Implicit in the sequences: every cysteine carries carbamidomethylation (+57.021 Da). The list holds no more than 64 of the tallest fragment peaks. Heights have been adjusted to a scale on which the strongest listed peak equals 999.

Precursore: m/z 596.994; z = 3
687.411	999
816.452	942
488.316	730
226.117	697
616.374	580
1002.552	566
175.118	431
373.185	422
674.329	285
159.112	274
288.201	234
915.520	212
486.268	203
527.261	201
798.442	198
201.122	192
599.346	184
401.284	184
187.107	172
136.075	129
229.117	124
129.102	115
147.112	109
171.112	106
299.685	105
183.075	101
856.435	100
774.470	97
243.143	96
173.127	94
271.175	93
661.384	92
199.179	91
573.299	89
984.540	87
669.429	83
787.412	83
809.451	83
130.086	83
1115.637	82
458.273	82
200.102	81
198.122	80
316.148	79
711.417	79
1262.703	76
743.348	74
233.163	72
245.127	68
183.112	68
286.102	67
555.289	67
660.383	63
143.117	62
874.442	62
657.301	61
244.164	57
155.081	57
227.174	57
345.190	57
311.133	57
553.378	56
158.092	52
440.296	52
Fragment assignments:
mz,ion
143.12,a2
158.09,y1-NH3
159.11,internal SV-CO
171.11,b2
173.13,internal LS-CO
175.12,y1
183.11,internal LS-H2O
187.11,internal SV
198.12,internal PQ-CO
199.18,internal LL-CO
200.10,internal AQ
201.12,internal LS
226.12,internal PQ
227.17,internal LL
229.12,internal VE
271.18,y2-NH3
288.20,y2
299.69,y5-H2O++
316.15,internal SVE
373.19,internal PQF
401.28,y3
486.27,internal PQFL
488.32,y4
527.26,b5
573.30,internal PQFLS
599.35,y5-NH3
616.37,y5
657.30,b6-NH3
674.33,b6
687.41,y6
787.41,b7
798.44,y7-H2O
816.45,y7
856.44,b8-H2O
874.44,b8
915.52,y8
984.54,y9-H2O
1002.55,y9
1115.64,y10
1262.70,y11
Best match: LGMPQFLSVEAQSLLR
Match probability: 99%
Runners-up: none
Modified residues: none; Chemical formula: C80H133N21O23S; Bond coverage: 12 of 15; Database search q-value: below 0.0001; Protein's organism: Sparus aurata; Observed mass: 1787.960 Da

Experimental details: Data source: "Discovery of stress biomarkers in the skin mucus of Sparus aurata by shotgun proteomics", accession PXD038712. The sample analysed here came from Sparus aurata. Proteolysis: trypsin. The mass spectrometer used for acquisition was Q Exactive.